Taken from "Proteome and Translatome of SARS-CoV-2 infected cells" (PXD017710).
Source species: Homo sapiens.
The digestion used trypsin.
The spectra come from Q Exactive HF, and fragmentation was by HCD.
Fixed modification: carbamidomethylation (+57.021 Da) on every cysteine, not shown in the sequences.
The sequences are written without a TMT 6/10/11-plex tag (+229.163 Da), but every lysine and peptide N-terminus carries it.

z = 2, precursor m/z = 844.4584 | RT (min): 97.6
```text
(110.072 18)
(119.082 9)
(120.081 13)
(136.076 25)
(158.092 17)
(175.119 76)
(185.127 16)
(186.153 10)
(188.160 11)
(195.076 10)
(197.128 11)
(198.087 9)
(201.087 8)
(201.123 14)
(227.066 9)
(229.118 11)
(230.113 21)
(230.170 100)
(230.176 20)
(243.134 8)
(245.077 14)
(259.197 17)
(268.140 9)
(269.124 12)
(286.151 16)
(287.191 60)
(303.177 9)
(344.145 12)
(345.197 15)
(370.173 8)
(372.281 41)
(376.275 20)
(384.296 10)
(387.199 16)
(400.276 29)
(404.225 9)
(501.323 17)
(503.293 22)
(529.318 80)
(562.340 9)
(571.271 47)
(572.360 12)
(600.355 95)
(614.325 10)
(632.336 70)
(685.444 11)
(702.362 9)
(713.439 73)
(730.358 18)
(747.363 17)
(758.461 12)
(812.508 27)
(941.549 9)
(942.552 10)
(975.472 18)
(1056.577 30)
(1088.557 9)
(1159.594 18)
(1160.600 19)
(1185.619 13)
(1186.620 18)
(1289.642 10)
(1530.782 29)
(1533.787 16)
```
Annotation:
175.119 y1 +R
303.177 y2 +Q
404.225 y3 +T
503.293 y4 +V
632.336 y5 +E
747.363 y6 +D
975.472 y8 +VE
1088.557 y9 +I
1159.594 y10 +A
287.191 b1 +G
400.276 b2 +L
529.318 b3 +E
600.355 b4 +A
713.439 b5 +I
812.508 b6 +V
941.549 b7 +E
1056.577 b8 +D
1185.619 b9 +E
158.092 y1-NH3
286.151 y2-NH3
387.199 y3-NH3
614.325 y5-H2O
259.197 a1
372.281 a2
501.323 a3
572.360 a4
685.444 a5
185.127 int(AI)
201.087 int(EA)
201.123 int(VT)
227.066 int(ED-H2O)
229.118 int(VE)
230.113 int(TQ)
243.134 int(LE)
245.077 int(ED)
344.145 int(VED)
230.170 intact tag
1160.600 y10 M+1
1186.620 b9 M+1
Candidates, best first:
#1 GLEAIVEDEVTQR, firm
PTMs: only the fixed ones
Molecular formula: C69[13C]4H123N18[15N]O26
Precursor mass error: +1.9 ppm
Bond coverage: 12 of 12
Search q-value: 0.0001
Protein match: Glycerol-3-phosphate acyltransferase 3 (GPAT3, Q53EU6)
Location: 103-115
Observed mass: 1686.902 Da
Order taken from the database: none